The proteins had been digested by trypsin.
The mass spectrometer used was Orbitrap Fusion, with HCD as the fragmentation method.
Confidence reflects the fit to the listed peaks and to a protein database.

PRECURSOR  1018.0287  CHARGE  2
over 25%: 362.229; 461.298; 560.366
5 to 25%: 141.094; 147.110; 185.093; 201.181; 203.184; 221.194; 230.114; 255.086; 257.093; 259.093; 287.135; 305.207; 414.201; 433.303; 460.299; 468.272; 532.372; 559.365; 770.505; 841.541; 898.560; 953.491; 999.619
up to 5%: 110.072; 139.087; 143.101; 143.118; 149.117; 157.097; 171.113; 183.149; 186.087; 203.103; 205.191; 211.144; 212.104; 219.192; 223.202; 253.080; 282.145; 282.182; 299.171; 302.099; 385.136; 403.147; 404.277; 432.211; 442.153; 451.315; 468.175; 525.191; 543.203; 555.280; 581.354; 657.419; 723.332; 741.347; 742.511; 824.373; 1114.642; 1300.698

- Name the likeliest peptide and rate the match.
  [+304.2054]-GVVPLAGTDGETTTQGLD (0.99)

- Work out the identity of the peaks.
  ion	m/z
y4	432.211
b1	362.229
b2	461.298
b3	560.366
b4	657.419
b5	770.505
b6	841.541
b7	898.560
b8	999.619
b9	1114.642
b11	1300.698
y4-H2O	414.201
a2	433.303
a3	532.372
a5	742.511
int. GL-CO	143.118
int. GL	171.113
int. PL-CO	183.149
int. TT-H2O	185.093
int. QG	186.087
int. TT	203.103
int. PL	211.144
int. TQ-H2O	212.104
int. TQ	230.114
int. PLA	282.182
int. TQG	287.135
int. QGL	299.171
int. DGE	302.099
int. TDGE	403.147

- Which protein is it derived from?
  Fructose-bisphosphate aldolase (ALDOC, A0A4X1TPV9), residues 182 to 199 (not unique: other genes encoding it, 3).

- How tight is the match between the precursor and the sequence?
  The theoretical value, m/z 1018.0285, yields a relative error of +0.2 ppm.

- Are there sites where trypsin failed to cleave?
  There are none.

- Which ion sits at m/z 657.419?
  You are looking at b4 at m/z 657.419, which corresponds to the first 4 residues (GVVP), charge 1+.